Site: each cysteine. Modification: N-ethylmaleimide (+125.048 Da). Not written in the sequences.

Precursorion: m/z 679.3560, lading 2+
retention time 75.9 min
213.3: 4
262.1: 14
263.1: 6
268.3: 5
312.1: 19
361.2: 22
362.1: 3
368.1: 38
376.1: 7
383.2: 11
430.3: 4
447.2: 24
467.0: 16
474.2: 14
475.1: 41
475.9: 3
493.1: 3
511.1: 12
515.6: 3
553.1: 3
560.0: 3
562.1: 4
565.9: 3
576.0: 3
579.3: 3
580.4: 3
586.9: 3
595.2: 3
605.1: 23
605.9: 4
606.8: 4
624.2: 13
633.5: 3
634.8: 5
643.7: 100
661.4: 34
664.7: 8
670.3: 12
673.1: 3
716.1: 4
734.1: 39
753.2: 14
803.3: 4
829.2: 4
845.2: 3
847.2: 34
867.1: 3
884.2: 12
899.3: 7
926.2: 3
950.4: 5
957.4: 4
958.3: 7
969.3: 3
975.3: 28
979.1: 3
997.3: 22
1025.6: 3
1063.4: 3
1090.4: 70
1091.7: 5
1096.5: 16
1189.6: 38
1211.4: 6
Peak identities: 262.1 = y2, 361.2 = y3, 474.2 = y4, 605.1 = y5, 734.1 = y6, 368.1 = y6^2, 847.2 = y7, 975.3 = y8, 1090.4 = y9, 1189.6 = y10, 595.2 = y10^2, 643.7 = y11^2, 383.2 = b4, 511.1 = b5, 624.2 = b6, 753.2 = b7, 884.2 = b8, 997.3 = b9, 1096.5 = b10, 1211.4 = b11, 716.1 = y6-H2O, 957.4 = y8-H2O, 958.3 = y8-NH3, 493.1 = b5-H2O, 670.3 = parent-H2O^2, 362.1 = y3 iso1, 605.9 = y5 iso1
ID: APVDQLEMIVDK - firm, 99%
Chemical formula: C59H100N14O20S
Error: +1.1 ppm
Bonds covered: 11 of 11
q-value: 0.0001
Observed mass: 1356.697 Da

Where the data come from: Digestion: trypsin. Mass spectrometer Orbitrap Fusion Lumos, fragmentation CID. MS2 resolution: low (0.5 m/z tolerance).